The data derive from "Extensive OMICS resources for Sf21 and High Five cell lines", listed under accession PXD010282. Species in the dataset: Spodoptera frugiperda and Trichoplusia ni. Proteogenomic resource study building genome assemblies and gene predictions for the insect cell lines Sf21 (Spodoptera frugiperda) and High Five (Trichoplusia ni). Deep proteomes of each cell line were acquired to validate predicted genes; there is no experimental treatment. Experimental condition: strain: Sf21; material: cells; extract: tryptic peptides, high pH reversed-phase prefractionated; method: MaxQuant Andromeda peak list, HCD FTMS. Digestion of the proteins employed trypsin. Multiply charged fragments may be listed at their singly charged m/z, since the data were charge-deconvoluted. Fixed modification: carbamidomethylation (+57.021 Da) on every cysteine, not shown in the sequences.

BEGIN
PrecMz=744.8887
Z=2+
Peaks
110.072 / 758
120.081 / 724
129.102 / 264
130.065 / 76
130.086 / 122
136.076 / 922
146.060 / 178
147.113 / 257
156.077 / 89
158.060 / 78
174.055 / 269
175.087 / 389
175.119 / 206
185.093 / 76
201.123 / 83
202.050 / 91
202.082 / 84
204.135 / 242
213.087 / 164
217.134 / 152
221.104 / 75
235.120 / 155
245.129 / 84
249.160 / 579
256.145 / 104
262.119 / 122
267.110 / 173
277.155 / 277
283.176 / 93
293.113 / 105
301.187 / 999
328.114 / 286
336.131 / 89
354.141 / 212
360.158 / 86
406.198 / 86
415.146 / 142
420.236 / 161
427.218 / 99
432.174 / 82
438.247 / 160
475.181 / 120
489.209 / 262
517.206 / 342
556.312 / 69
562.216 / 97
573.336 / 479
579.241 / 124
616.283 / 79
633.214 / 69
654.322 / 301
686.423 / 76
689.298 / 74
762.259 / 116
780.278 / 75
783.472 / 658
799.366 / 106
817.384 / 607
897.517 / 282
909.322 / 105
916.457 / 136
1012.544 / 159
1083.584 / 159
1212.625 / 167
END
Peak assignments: 175.119 -> y_1; 573.336 -> y_5; 686.423 -> y_6; 783.472 -> y_7; 897.517 -> y_8; 1012.544 -> y_9; 1083.584 -> y_10; 1212.625 -> y_11; 277.155 -> b_2; 406.198 -> b_3; 556.312 -> y_5-NH3; 249.160 -> a_2; 136.076 -> imm(Y)
Candidates, best first: {"LYEADNPLPTSLR": "almost certain"}
Modified residues: none | Chemical formula: C66H105N17O22 | Precursor mass error: +0.6 ppm | Explained intensity: 29% | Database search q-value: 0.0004 | Order taken from the database: L1-Y2, P9-L12